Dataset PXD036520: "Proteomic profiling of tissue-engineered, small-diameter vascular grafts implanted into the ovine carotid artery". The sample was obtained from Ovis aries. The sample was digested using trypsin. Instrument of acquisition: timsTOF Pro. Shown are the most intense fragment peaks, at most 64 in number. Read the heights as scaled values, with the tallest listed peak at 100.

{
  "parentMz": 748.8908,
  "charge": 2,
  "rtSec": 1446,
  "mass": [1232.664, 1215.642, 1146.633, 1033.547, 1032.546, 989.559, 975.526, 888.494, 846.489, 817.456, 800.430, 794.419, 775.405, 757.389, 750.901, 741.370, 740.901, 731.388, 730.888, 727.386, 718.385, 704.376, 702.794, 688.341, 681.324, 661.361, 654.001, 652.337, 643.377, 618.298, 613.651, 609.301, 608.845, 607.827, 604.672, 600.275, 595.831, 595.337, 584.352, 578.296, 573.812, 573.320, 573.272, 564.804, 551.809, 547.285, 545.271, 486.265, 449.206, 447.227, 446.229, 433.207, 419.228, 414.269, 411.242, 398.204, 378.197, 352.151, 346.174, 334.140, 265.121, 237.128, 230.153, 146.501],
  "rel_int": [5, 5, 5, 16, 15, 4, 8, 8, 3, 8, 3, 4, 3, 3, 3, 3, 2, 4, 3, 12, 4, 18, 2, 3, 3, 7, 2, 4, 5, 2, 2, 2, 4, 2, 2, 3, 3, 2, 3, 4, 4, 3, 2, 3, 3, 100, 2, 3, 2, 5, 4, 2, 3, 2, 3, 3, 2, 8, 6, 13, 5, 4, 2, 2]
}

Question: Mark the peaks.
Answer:
547.29,y5
704.38,y6 +R[+0.9840]
817.46,y7 +L
888.49,y8 +A
975.53,y9 +S
1032.55,y10 +G
573.32,y11^2 +L
1232.66,y12 +S
265.12,b2 +TY
352.15,b3 +S
346.17,y3-NH3
433.21,y4-NH3
800.43,y7-NH3
564.80,y11-NH3^2
1215.64,y12-NH3
607.83,y12-H2O^2
334.14,b3-H2O
447.23,b4-H2O
775.41,b8-H2O
237.13,a2
1033.55,y10+i

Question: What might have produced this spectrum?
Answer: TYSLGSALR[+0.9840]PSTSR
Match probability: 0.90

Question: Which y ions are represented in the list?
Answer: y5, y6, y7, y8, y9, y10, y11 and y12.

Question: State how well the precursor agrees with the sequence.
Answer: The theoretical m/z is 748.8888, which gives an error of +2.7 ppm.

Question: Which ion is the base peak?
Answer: You are looking at y5 at m/z 547.285, which corresponds to the last 5 residues (PSTSR), charge 1+.